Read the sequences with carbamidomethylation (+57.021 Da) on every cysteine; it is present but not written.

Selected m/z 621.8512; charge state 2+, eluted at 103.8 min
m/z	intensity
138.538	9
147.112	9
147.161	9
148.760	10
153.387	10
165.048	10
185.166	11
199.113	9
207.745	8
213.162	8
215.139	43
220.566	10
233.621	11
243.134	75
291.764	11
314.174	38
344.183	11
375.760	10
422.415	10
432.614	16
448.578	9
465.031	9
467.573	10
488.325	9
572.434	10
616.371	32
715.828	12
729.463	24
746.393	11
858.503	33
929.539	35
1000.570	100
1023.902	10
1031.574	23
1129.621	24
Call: LEAAEILQK(succ)K
Probability: 0.70
Next best: LEAAEILQKK(succ), 0.20
Organism: Saccharomyces cerevisiae
Fragment assignments, assuming the first: 147.112 y1, 616.371 y4, 729.463 y5, 858.503 y6, 929.539 y7, 1000.570 y8, 1129.621 y9, 243.134 b2, 314.174 b3, 215.139 a2

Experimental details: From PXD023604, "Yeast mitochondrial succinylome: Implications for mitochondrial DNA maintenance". The sample material stems from Saccharomyces cerevisiae. Mitoplast proteins acetone-precipitated, reduced, alkylated, trypsin-digested, oxidised with H2O2, C18 SPE; 5% kept for protein background, 95% enriched with anti-succinyllysine antibody resin; LC-MS/MS on LTQ Orbitrap Elite. Experimental condition: material: mitochondria (mitoplasts); genotype: wild type; extract: anti-succinyllysine enrichment. Proteins were proteolysed with trypsin. Spectra were recorded on LTQ Orbitrap Elite using HCD fragmentation.